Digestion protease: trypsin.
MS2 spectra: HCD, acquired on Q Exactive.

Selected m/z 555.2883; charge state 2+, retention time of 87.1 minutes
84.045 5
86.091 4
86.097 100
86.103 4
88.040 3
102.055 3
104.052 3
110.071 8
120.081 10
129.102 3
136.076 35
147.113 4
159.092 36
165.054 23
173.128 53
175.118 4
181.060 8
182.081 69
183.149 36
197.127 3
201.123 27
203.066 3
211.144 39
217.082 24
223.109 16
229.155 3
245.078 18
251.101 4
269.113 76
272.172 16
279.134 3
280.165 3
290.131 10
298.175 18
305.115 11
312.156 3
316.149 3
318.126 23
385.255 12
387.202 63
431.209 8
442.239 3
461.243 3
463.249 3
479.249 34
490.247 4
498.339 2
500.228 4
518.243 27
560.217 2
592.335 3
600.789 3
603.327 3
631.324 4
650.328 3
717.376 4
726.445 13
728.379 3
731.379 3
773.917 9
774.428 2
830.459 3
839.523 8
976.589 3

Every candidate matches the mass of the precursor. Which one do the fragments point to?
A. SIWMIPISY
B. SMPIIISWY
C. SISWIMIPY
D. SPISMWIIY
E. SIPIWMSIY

Choose A, SIWMIPISY. Matches (b and y ions) = 9 for A, 1 for B, 3 for C, 2 for D and 4 for E.

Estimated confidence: 0.99
Peak annotations: 86.097 is L/I immonium | 104.052 is M immonium | 136.076 is Y immonium | 159.092 is W immonium | 173.128 is a2 | 182.081 is y1 | 183.149 is int(IP-CO) | 201.123 is b2 | 211.144 is int(IP) | 251.101 is y2-H2O | 269.113 is y2 | 280.165 is int(PIS-H2O) | 290.131 is int(WM-CO) | 298.175 is int(PIS) | 318.126 is int(WM) | 387.202 is b3 | 431.209 is int(IWM) | 461.243 is y4-H2O | 479.249 is y4 | 490.247 is a4 | 500.228 is b4-H2O | 518.243 is b4 | 592.335 is y5 | 631.324 is b5 | 728.379 is b6